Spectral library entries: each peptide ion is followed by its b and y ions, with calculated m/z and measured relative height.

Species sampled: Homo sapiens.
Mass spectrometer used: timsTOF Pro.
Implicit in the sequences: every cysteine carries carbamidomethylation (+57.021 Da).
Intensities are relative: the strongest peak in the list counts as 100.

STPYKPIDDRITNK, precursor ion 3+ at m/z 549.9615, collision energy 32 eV
261.156|71 [y2]
362.203|53 [y3]
373.711|66 [y6++]
487.767|54 [y8++]
536.293|100 [y9++]
600.341|71 [y10++]
681.872|61 [y11++]
730.399|78 [y12++]
746.416|41 [y6]
861.442|36 [y7]
974.527|27 [y8]
1071.579|57 [y9]
1199.674|39 [y10]

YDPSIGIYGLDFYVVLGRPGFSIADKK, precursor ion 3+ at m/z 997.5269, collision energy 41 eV
275.208|32 [y2]
279.098|27 [b2]
376.150|28 [b3]
390.235|36 [y3]
461.272|40 [y4]
463.182|72 [b4]
576.266|91 [b5]
588.330|16 [y11++]
633.288|63 [b6]
661.388|33 [y6]
746.372|74 [b7]
808.456|24 [y7]
865.478|30 [y8]
899.007|39 [y16++]
909.435|22 [b8]
956.520|23 [y17++]
962.531|37 [y9]
966.457|10 [b9]
1013.062|21 [y18++]
1041.573|68 [y19++]
1063.552|22 [b19++]
1079.541|4 [b10]
1123.104|31 [y20++]
1175.653|16 [y11]
1179.646|35 [y21++]
1208.157|100 [y22++]
1264.699|56 [y23++]
1288.737|9 [y12]
1308.215|27 [y24++]
1356.742|61 [y25++]

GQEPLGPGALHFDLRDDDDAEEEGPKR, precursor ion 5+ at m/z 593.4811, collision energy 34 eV
400.267|47 [y3]
457.288|42 [y4]
586.331|100 [y5]
715.373|58 [y6]
822.877|47 [y14++]
844.416|39 [y7]
880.390|83 [y15++]
915.453|16 [y8]
953.924|52 [y16++]
1022.454|29 [y17++]
1143.025|47 [y20++]

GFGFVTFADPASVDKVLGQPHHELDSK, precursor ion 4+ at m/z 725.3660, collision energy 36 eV
409.187|81 [b4]
462.256|31 [y4]
508.255|70 [b5]
609.303|52 [b6]
630.820|58 [y11++]
728.357|62 [y6]
801.915|95 [y14++]
942.436|55 [b9]
962.469|30 [y8]
979.010|100 [y18++]
1036.524|46 [y19++]
1072.043|41 [y20++]
1090.528|66 [y9]
1145.577|40 [y21++]
1147.549|37 [y10]
1154.579|18 [b22++]
1260.633|28 [y11]

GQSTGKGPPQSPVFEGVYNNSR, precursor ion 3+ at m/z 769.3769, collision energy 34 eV
431.188|45 [b5]
469.720|56 [y8++]
490.237|64 [y4]
513.254|47 [b11++]
559.283|45 [b6]
561.781|64 [b12++]
592.788|50 [y10++]
611.315|70 [b13++]
616.305|37 [b7]
641.315|57 [y11++]
653.300|57 [y5]
684.831|70 [y12++]
684.849|85 [b14++]
713.358|66 [b8]
749.370|78 [b15++]
752.369|48 [y6]
777.881|62 [b16++]
809.390|48 [y7]
810.410|27 [b9]
845.913|46 [y15++]
938.433|37 [y8]
938.469|22 [b10]
938.471|42 [y17++]
966.982|73 [y18++]
1017.506|100 [y19++]
1025.501|66 [b11]
1061.022|44 [y20++]
1085.501|45 [y9]
1184.569|59 [y10]
1221.622|50 [b13]

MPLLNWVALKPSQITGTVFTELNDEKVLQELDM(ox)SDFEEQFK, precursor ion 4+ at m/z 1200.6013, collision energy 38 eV
294.181|96 [y2]
342.185|67 [b3]
551.282|65 [y4]
569.312|67 [b5]
680.325|26 [y5]
702.803|100 [y11++]
767.324|79 [y12++]
796.455|93 [b14++]
827.393|53 [y6]
846.979|79 [b15++]
875.490|68 [b16++]
1029.452|19 [y8]
1099.606|90 [b20++]
1176.488|46 [y9]
1352.121|48 [y22++]
1425.655|100 [y23++]

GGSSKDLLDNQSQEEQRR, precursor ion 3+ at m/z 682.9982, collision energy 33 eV
459.279|46 [y3]
532.236|57 [b6]
587.782|90 [y9++]
588.321|69 [y4]
645.295|78 [y10++]
758.379|95 [y12++]
758.404|63 [b8]
815.893|100 [y13++]
845.422|63 [y6]
873.431|71 [b9]
1330.623|9 [b13]

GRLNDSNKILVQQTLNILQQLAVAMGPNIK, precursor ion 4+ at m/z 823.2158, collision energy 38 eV
471.293|46 [y4]
528.314|56 [y5]
659.354|42 [y6]
730.392|84 [y7]
829.460|100 [y8]
897.995|62 [b16++]
900.497|84 [y9]
954.537|71 [b17++]
1013.581|55 [y10]
1139.137|100 [b20++]
1141.640|27 [y11]
1269.698|63 [y12]

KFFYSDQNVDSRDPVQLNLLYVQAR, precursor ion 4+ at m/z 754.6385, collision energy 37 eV
374.215|47 [y3]
423.239|40 [b3]
473.283|49 [y4]
586.302|53 [b4]
636.346|62 [y5]
673.334|28 [b5]
749.430|100 [y6]
788.361|35 [b6]
801.863|51 [b13++]
850.389|46 [b14++]
862.515|41 [y7]
899.923|67 [b15++]
963.953|41 [b16++]
976.557|41 [y8]
1020.495|50 [b17++]
1030.463|40 [b8]
1077.516|50 [b18++]
1134.058|65 [b19++]

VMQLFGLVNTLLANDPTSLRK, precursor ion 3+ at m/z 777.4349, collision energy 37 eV
359.175|66 [b3]
472.259|21 [b4]
503.330|37 [y4]
557.814|40 [y10++]
604.378|22 [y5]
614.356|33 [y11++]
619.327|20 [b5]
676.349|15 [b6]
701.430|77 [y6]
721.902|36 [y13++]
771.436|22 [y14++]
789.433|41 [b7]
816.457|16 [y7]
827.978|40 [y15++]
856.489|100 [y16++]
888.501|27 [b8]
930.023|84 [y17++]
930.500|36 [y8]
986.565|50 [y18++]
1001.537|27 [y9]
1002.544|15 [b9]
1050.594|29 [y19++]
1114.621|14 [y10]
1116.115|26 [y20++]
1227.706|18 [y11]
1328.753|34 [y12]
1329.760|8 [b12]
1442.796|19 [y13]

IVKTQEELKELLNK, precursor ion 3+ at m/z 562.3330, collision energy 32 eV
261.156|63 [y2]
374.240|17 [y3]
487.324|68 [y4]
616.366|60 [y5]
699.404|39 [b6]
736.920|75 [y12++]
744.461|100 [y6]
786.454|83 [y13++]
828.446|7 [b7]
857.545|57 [y7]
986.588|48 [y8]

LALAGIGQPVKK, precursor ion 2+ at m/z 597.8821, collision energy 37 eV
275.208|12 [y2]
298.213|91 [b3]
426.271|87 [b5]
471.329|96 [y4]
599.388|65 [y5]
656.409|100 [y6]
769.493|94 [y7]
826.515|97 [y8]
897.552|73 [y9]
1010.636|21 [y10]
1081.673|77 [y11]